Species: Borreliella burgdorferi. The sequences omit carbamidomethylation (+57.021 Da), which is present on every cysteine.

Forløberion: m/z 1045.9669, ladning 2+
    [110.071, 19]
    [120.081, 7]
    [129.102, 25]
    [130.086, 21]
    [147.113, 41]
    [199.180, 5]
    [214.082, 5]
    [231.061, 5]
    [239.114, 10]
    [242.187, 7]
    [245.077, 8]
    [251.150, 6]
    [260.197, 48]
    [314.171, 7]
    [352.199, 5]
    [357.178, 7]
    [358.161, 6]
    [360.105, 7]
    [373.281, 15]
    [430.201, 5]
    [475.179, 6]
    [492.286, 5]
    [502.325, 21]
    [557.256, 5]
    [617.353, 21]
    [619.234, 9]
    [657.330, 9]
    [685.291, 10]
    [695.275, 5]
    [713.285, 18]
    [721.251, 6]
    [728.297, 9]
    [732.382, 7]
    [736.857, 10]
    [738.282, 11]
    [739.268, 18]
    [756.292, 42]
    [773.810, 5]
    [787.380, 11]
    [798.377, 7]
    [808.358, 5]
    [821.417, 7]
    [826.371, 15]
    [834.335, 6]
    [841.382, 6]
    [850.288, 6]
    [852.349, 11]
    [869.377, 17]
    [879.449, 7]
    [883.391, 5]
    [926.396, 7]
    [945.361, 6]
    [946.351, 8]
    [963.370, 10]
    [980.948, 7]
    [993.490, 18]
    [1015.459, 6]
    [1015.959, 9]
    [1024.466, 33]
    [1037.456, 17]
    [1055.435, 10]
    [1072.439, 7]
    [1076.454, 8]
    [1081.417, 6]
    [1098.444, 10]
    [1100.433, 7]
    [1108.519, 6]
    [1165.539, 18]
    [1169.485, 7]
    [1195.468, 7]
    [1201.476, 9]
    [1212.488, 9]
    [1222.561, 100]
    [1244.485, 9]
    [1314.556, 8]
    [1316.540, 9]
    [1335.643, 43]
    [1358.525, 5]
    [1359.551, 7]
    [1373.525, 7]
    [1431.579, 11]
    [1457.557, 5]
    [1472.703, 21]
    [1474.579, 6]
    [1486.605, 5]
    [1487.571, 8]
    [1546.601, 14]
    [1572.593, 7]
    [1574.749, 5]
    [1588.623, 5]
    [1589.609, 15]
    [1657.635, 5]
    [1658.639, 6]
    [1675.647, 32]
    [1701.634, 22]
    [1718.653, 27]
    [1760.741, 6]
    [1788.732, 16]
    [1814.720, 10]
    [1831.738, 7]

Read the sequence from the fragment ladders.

With a charge of 2+, the precursor at m/z 1045.9669 amounts to 2089.919 Da as a neutral molecule.

Start at 19.018 (water plus a proton) and follow the y series from the C-terminus:
y1 147.113: +128.095 = K
y2 260.197: +113.084 = L/I
y3 373.281: +113.084 = L/I
y4 502.325: +129.044 = E
y5 617.353: +115.028 = D
y6 732.382: +115.029 = D
y7 879.449: +147.067 = F
y8 993.490: +114.041 = N
y9 1108.519: +115.029 = D
y10 1165.539: +57.020 = G
y11 1222.561: +57.022 = G
y12 1335.643: +113.082 = L/I
y13 1472.703: +137.060 = H
Going from the last y ion to the whole peptide (MH+): 618.22 = a gap of unknown composition

b ions in order from the N-terminus, measured from a proton (1.007):
b ion 619.234: +618.227 = a gap of unknown composition
b ion 756.292: +137.058 = H
b ion 869.377: +113.085 = L/I
b ion 926.396: +57.019 = G
b ion 1098.444: +172.048 = a gap that could be D + G
b ion 1212.488: +114.044 = N
b ion 1359.551: +147.063 = F
b ion 1474.579: +115.028 = D
b ion 1589.609: +115.030 = D
b ion 1718.653: +129.044 = E
b ion 1831.738: +113.085 = L/I
Interval from the last b ion to the full peptide (MH+ less H2O): 241.18 = a gap that could be K + L/I

The steps fix [gap 618.227]HLGGDNFDDELLK, where a mass stands for residues that they leave open. Any L could be I.

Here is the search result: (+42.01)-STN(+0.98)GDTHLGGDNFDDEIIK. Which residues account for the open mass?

Gap 618.227 -> (+42.01)-STN(+0.98)GDT (618.213)
Peptide mass: 2089.908 Da (calculated).

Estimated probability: 0.99
Ions assigned:
147.11	y1
260.20	y2
373.28	y3
502.33	y4
617.35	y5
732.38	y6
879.45	y7
993.49	y8
1108.52	y9
1165.54	y10
1222.56	y11
1335.64	y12
1472.70	y13
736.86	y13++
787.38	y14++
619.23	b6
756.29	b7
869.38	b8
926.40	b9
1098.44	b11
1212.49	b12
1359.55	b13
1474.58	b14
1589.61	b15
1718.65	b16
1831.74	b17
129.10	y1-H2O
130.09	y1-NH3
242.19	y2-H2O
738.28	b7-H2O
739.27	b7-NH3
852.35	b8-NH3
1081.42	b11-NH3
1195.47	b12-NH3
1457.56	b14-NH3
1572.59	b15-NH3
1701.63	b16-NH3
1814.72	b17-NH3
728.30	a7
841.38	a8
1037.46	prec-NH3++
231.06	int(DD)
239.11	int(TH)
245.08	int(DE)
251.15	int(HL)
352.20	int(THL)
358.16	int(DEI)
360.11	int(DDE)
110.07	immonium H
120.08	immonium F